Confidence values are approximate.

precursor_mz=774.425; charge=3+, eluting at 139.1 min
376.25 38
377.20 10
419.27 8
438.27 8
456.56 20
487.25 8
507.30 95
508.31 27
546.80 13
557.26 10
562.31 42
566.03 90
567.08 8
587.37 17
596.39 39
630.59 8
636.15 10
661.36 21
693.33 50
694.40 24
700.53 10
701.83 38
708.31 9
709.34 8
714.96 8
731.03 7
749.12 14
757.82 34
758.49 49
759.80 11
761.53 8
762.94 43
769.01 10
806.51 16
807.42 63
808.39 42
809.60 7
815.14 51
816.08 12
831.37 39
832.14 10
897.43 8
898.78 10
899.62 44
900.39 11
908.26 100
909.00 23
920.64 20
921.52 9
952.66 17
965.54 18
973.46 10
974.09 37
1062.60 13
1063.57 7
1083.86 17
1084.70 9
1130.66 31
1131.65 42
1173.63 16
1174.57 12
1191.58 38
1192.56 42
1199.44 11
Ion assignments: 376.25 (y1); 507.30 (y2); 693.33 (y3); 807.42 (y4); 920.64 (y5); 1130.66 (y7); 566.03 (y7^2); 630.59 (y8^2); 1062.60 (b7); 1191.58 (b8); 596.39 (b8^2); 701.83 (b10^2); 757.82 (b11^2); 815.14 (b12^2); 908.26 (b13^2); 973.46 (b14^2); 897.43 (b6-H2O); 1173.63 (b8-H2O); 587.37 (b8-H2O^2); 749.12 (b11-H2O^2); 377.20 (y1+i); 508.31 (y2+i); 694.40 (y3+i); 808.39 (y4+i); 921.52 (y5+i); 1063.57 (b7+i); 1174.57 (b8-H2O+i)
Proposed peptide: EAVEK(tmt)EFEPLLNWMK(tmt) (almost certain, 99%)
Molecular formula: C102[13C]8H171N21[15N]2O29S
Calculated mass: 2320.2543 Da
Share of listed intensity explained: 57%
Bonds covered: 7 of 14
Protein match: Endoplasmin (HSP90B1, P14625)
Location: 609-623
Species: Homo sapiens
Observed mass: 2320.253 Da

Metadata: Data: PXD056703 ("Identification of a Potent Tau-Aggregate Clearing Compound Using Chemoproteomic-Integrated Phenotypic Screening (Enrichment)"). The material is from Homo sapiens. Sample details: strain: SH-SY5Y; material: cell lysate; extract: streptavidin enrichment of probe-labelled proteins. Proteins were proteolysed with trypsin. Setup: Orbitrap Fusion Lumos, CID. Low-resolution MS/MS; allow 0.5 m/z on fragment masses.